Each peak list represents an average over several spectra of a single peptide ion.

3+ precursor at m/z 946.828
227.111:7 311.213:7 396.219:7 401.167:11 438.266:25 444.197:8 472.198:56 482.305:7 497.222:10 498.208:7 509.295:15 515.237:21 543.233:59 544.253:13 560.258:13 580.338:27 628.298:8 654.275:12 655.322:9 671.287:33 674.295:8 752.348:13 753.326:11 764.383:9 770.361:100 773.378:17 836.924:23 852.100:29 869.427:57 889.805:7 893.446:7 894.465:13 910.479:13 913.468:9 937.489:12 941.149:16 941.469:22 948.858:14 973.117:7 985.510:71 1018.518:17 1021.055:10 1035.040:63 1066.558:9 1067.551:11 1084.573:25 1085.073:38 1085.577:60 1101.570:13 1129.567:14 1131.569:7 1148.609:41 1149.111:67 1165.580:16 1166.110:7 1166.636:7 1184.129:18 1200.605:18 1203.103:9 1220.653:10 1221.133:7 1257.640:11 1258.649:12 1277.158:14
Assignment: DGIDAAQVVPAWLSC(+57.02)LPIKDDKVEAK
Assignment confidence: probable
Calculated mass: 2837.4633 Da; Explained intensity: 62%; Cleavages seen: 7 of 25; Stretches of unproven order: D1-I3, P10-K26
Explained peaks:
- 401.167: b4
- 444.197: a5
- 472.198: b5
- 515.237: a6
- 543.233: b6
- 654.275: b7-NH3
- 671.287: b7
- 752.348: b8-H2O
- 753.326: b8-NH3
- 770.361: b8
- 869.427: b9
- 941.149: prec-NH3+++
- 941.469: prec-NH3+++ iso1
- 985.510: y17++
- 1035.040: y18++
- 1084.573: y19++
- 1085.073: y19++ iso1
- 1085.577: y19++ iso2
- 1148.609: y20++
- 1149.111: y20++ iso1
- 1184.129: y21++
- 1277.158: y23++

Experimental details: Sample source (organism): Zea mays. How were the ions fragmented? By CID.